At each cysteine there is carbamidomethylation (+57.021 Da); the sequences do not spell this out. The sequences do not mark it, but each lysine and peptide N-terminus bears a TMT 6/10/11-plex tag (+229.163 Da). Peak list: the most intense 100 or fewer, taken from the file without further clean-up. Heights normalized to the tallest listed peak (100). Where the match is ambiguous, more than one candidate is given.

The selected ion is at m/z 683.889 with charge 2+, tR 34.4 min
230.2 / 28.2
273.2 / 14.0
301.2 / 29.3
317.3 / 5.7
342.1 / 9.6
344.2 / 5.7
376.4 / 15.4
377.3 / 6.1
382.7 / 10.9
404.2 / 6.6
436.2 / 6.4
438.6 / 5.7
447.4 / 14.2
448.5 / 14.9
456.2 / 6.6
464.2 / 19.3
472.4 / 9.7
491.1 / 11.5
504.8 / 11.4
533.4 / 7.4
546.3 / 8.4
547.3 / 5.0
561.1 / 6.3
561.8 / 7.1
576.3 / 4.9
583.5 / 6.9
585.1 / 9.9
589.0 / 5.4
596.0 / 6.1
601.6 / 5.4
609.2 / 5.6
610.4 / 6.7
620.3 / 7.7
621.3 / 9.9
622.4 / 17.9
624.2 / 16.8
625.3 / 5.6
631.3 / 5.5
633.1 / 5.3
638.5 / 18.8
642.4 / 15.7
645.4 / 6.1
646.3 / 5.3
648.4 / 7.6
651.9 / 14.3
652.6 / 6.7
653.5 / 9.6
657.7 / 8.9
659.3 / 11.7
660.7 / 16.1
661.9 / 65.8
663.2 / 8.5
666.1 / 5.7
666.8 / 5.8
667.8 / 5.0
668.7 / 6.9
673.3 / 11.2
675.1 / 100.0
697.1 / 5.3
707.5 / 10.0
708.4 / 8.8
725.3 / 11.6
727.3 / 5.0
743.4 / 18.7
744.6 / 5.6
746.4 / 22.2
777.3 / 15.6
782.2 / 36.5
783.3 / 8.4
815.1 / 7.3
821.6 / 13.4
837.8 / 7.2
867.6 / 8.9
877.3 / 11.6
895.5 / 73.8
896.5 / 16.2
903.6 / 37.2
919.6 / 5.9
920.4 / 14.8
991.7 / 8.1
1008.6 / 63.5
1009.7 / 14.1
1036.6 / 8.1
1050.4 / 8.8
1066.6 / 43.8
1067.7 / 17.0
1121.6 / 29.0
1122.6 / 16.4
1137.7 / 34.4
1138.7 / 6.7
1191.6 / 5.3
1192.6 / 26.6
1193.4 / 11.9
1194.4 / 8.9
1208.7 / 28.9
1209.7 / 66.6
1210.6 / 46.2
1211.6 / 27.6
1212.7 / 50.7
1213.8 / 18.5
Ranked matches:
* AYCTGLLLAR	0.99
Elemental formula: C58[13C]4H104N15[15N]O16S | Theoretical neutral mass: 1365.7641 Da | Backbone bonds with an ion: 9 of 9 | Termini: one end was not made by the enzyme
What each peak is: a1 273.2; b1 301.2; y3-NH3 342.1; a2 436.2; b2 464.2; y4 472.4; b3 624.2; y6 642.4; precursor-H2O^2 675.1; b4 725.3; y7 743.4; y7 iso1 744.6; b5 782.2; b5 iso1 783.3; b6 895.5; b6 iso1 896.5; y8 903.6; b7 1008.6; b7 iso1 1009.7; y9 1066.6; y9 iso1 1067.7; b8 1121.6; b8 iso1 1122.6; b9 1192.6; b9 iso1 1193.4

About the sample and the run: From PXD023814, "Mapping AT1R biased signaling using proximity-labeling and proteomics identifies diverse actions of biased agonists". The sample was prepared from Homo sapiens. Sample details: material: cells (streptavidin-enriched proximity-labeled proteins); genotype: doxycycline-inducible AT1R-APEX overexpression; extract: biotin-streptavidin enrichment; method: TMT multiplexed labeling, Orbitrap. Digestion: trypsin. Which fragmentation method? CID. Fragments were measured at unit resolution, so match them within 0.5 m/z.